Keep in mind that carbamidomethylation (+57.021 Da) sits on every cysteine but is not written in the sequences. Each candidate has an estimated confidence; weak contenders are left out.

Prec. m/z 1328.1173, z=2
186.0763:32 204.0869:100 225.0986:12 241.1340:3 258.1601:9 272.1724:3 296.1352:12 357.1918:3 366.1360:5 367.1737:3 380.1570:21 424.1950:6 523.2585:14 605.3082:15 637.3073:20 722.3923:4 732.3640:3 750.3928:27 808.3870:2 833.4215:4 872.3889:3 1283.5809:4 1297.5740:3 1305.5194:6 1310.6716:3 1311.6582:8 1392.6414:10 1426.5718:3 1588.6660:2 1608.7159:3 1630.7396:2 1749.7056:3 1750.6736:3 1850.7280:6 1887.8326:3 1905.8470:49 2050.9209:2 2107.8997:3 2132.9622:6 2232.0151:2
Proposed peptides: {"SHAAGVNIPAETDETEAEIDAMIDR": "90%"}
Formula: C109H175N31O44S
Backbone bonds with an ion: 11 of 24
Precursor neutral mass: 2654.220 Da
Residues whose order the peaks leave open: S1-H2, P9-E11, T12-E14, T15-E18, I19-D20, A21-R25
Explained peaks: 605.31 -> y5 | 833.42 -> y7 | 1608.72 -> y14 | 1905.85 -> y17 | 2132.96 -> y19 | 2232.02 -> y20 | 225.10 -> b2 | 296.14 -> b3 | 367.17 -> b4 | 424.20 -> b5 | 523.26 -> b6 | 637.31 -> b7 | 750.39 -> b8 | 1392.64 -> b14 | 2050.92 -> b20 | 1887.83 -> y17-18 | 722.39 -> a8

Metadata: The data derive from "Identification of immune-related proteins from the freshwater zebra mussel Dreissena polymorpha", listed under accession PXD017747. Sample organism: Dreissena polymorpha. The enzyme used for digestion was trypsin. Acquisition was done on Q Exactive HF.